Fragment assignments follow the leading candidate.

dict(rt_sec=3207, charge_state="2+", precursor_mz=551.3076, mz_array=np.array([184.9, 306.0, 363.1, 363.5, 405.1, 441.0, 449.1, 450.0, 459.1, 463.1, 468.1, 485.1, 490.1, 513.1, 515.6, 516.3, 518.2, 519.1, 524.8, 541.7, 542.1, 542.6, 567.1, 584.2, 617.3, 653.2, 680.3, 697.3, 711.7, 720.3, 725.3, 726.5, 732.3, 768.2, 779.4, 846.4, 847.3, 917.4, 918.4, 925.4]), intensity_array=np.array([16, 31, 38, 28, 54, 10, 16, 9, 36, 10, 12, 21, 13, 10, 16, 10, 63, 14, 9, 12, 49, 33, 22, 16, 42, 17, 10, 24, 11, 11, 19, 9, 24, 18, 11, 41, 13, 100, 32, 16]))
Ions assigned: 306.0 -> y2 +MR | 405.1 -> y3 +V | 518.2 -> y4 +I | 617.3 -> y5 +V | 732.3 -> y6 +D | 846.4 -> y7 +N | 917.4 -> y8 +A | 459.1 -> y8²⁺ | 515.6 -> y9²⁺ +L | 184.9 -> b2 +AL | 485.1 -> b5 +AND | 584.2 -> b6 +V | 697.3 -> b7 +I | 468.1 -> b5-NH3 | 567.1 -> b6-NH3 | 680.3 -> b7-NH3 | 779.4 -> b8-NH3 | 542.1 -> prec-H2O²⁺ | 519.1 -> y4+i | 847.3 -> y7+i | 918.4 -> y8+i
Sequence: ALANDVIVMR, 99%
Theoretical neutral mass: 1100.6012 Da | Precursor error: -0.5 ppm | Share of listed intensity explained: 68% | Cleavages seen: 8 of 9 | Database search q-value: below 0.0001 | Observed mass: 1100.601 Da | Residues the ladder does not order: M9-R10

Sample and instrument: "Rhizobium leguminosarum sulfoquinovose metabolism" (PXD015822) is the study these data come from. Sample source (organism): Rhizobium cf. leguminosarum. Sample details: material: whole cell lysate; treatment: sulfoquinovose. The proteins had been digested by trypsin. Fragmentation by CID; spectra measured on LTQ Orbitrap Elite. Low-resolution MS/MS; allow 0.5 m/z on fragment masses.